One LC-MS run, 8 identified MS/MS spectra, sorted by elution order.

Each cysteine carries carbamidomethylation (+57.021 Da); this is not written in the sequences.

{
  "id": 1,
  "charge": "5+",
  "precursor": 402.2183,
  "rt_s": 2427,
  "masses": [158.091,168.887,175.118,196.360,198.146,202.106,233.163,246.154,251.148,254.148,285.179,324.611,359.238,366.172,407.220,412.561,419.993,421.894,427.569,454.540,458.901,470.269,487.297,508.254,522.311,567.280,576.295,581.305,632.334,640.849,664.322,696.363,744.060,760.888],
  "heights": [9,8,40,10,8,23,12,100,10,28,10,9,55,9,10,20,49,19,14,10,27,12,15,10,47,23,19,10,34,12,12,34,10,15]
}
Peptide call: KIHEEEVRELQEQLAR
Confidence in the match: fairly high, 90%
Calculated monoisotopic mass: 2006.0545 Da
Order taken from the database: K1-L10
Peak annotations: 158.09 [y1-NH3] | 175.12 [y1] | 246.15 [y2] | 251.15 [int. IH] | 359.24 [y3] | 421.89 [b10³⁺] | 470.27 [y4-NH3] | 487.30 [y4] | 567.28 [b9-NH3²⁺] | 632.33 [b10²⁺] | 696.36 [b11²⁺] | 760.89 [b12²⁺]

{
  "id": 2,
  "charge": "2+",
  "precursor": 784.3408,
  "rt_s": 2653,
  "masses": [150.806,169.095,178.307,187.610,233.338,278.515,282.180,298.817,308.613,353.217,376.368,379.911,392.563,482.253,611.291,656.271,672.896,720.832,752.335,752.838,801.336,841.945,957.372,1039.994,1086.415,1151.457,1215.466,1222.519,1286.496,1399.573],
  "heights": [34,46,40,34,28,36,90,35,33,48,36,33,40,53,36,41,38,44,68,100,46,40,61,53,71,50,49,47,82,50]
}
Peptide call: APLAEEWDNM[Oxidation]TM[Oxidation]K
Confidence in the match: high, 99%
Calculated monoisotopic mass: 1566.6694 Da
Order taken from the database: A1-P2, W7-D8, N9-K13
Peak annotations: 169.10 [b2] | 282.18 [b3] | 353.22 [b4] | 482.25 [b5] | 611.29 [b6] | 656.27 [y5] | 752.34 [precursor-CH4SO²⁺] | 752.84 [precursor-CH4SO²⁺+i] | 957.37 [y7] | 1086.42 [y8] | 1151.46 [y9-CH4SO] | 1215.47 [y9] | 1286.50 [y10] | 1399.57 [y11]

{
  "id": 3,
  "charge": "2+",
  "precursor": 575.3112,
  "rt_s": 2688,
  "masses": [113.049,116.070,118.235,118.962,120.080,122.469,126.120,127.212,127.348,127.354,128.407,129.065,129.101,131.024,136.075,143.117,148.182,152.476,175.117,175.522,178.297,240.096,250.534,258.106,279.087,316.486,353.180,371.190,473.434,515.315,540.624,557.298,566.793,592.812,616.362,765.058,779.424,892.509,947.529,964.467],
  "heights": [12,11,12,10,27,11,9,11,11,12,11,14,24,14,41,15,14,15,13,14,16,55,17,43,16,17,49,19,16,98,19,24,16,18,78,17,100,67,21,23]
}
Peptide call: EQLYTPASLK
Confidence in the match: fairly high, 90%
Calculated monoisotopic mass: 1148.6077 Da
Order taken from the database: E1-Q2, P6-K10
Peak annotations: 129.10 [y1-H2O] | 136.08 [immonium Y] | 240.10 [b2-H2O] | 258.11 [b2] | 353.18 [b3-H2O] | 371.19 [b3] | 515.32 [y5] | 566.79 [precursor-NH3²⁺] | 616.36 [y6] | 779.42 [y7] | 892.51 [y8]

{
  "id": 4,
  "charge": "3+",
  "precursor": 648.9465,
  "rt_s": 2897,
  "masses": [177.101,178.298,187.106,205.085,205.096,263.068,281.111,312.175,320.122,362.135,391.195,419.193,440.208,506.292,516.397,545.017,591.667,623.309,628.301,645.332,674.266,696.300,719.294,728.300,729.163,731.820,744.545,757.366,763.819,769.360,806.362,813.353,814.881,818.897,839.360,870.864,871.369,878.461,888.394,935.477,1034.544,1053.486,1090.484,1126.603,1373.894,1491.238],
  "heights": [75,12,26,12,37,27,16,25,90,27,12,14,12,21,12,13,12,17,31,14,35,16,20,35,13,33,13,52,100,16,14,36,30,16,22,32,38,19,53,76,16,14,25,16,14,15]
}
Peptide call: GFDVASM[Oxidation]M[Oxidation]SVTLSCDHR
Confidence in the match: fairly high, 90%
Calculated monoisotopic mass: 1943.8176 Da
Order taken from the database: G1-F2, S6-V10, T11-L12, S13-D15, H16-R17
Peak annotations: 177.10 [a2] | 187.11 [int. SV] | 205.10 [b2] | 312.18 [y2] | 320.12 [b3] | 391.20 [a4] | 419.19 [b4] | 674.27 [y5] | 696.30 [y12-CH4SO²⁺] | 719.29 [y12-H2O²⁺] | 728.30 [y12²⁺] | 731.82 [y13-CH4SO²⁺] | 763.82 [y13²⁺] | 813.35 [y14²⁺] | 870.86 [y15²⁺] | 871.37 [y7-NH3] | 888.39 [y7]
Likely interfering peptide: M[Oxidation]DVGGLSDPYVK, 2+, precursor 648.81. Ions: 263.07 [b2] | 362.14 [b3] | 506.29 [y4] | 878.46 [y8] | 935.48 [y9] | 1034.54 [y10]

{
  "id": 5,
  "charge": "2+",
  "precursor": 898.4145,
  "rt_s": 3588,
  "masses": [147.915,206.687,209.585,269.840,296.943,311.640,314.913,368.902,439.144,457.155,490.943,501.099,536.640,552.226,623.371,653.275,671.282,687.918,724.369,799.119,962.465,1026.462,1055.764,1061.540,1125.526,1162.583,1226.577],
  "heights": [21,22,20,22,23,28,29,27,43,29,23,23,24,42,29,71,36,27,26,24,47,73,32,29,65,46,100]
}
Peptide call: [Gln->pyro-Glu]-QEESITVQTM[Oxidation]M[Oxidation]NTLR
Confidence in the match: fairly high, 90%
Calculated monoisotopic mass: 1794.8128 Da
Order taken from the database: Q1-S4, Q8-R15
Peak annotations: 439.14 [b4-H2O] | 457.16 [b4] | 552.23 [b5-H2O] | 653.28 [b6-H2O] | 671.28 [b6] | 962.47 [y8-CH4SO] | 1026.46 [y8] | 1125.53 [y9] | 1162.58 [y10-CH4SO] | 1226.58 [y10]

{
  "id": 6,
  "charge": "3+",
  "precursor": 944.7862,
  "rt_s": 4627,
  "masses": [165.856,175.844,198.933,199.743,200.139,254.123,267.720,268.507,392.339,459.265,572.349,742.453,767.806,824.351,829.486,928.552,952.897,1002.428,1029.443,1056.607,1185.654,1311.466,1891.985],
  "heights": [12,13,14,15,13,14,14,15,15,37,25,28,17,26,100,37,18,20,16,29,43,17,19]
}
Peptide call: VTNDARENEM[Oxidation]DENLEQVSGIIGNLR
Confidence in the match: fairly high, 90%
Calculated monoisotopic mass: 2831.3356 Da
Order taken from the database: V1-N13, G19-I20, G22-R25
Peak annotations: 459.27 [y4] | 572.35 [y5] | 742.45 [y7] | 767.81 [b13²⁺] | 824.35 [b14²⁺] | 829.49 [y8] | 928.55 [y9] | 952.90 [b16²⁺] | 1002.43 [b17²⁺] | 1056.61 [y10] | 1185.65 [y11]

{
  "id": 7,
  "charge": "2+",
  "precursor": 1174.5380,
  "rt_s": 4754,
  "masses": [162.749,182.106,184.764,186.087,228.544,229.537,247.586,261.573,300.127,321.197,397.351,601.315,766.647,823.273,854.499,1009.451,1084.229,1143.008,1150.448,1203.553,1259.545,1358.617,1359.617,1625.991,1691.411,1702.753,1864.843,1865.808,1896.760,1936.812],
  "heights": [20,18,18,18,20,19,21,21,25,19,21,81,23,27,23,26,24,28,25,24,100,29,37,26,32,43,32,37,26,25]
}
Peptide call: ANNIAYEDVVGGEDWNPVEEK
Confidence in the match: fairly high, 90%
Calculated monoisotopic mass: 2347.0604 Da
Order taken from the database: A1-N2, I4-A5, Y6-V9, E13-N16, P17-K21
Peak annotations: 186.09 [b2] | 300.13 [b3] | 601.32 [y5] | 1203.55 [b12] | 1259.55 [y11] | 1358.62 [y12] | 1359.62 [y12+i] | 1864.84 [y16]

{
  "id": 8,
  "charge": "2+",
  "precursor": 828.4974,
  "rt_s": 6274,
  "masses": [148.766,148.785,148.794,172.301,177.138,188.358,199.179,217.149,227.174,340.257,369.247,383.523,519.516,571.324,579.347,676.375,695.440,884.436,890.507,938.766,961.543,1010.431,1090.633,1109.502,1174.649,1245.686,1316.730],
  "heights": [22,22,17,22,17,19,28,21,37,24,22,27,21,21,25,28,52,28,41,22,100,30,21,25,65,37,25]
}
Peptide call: LLLAANVATLGLLM[Oxidation]AR
Confidence in the match: fairly high, 90%
Calculated monoisotopic mass: 1654.9804 Da
Order taken from the database: N6-V7, T9-L10, G11-R16
Peak annotations: 199.18 [a2] | 227.17 [b2] | 340.26 [b3] | 369.25 [int. LLAA] | 579.35 [b6-NH3] | 676.38 [y6] | 695.44 [b7] | 890.51 [y8] | 961.54 [y9] | 1174.65 [y11] | 1245.69 [y12] | 1316.73 [y13]

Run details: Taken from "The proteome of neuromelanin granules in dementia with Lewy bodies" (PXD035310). The biological material was derived from Homo sapiens. The proteins were cleaved with trypsin. Instrument: Orbitrap Fusion Lumos; fragmentation: HCD.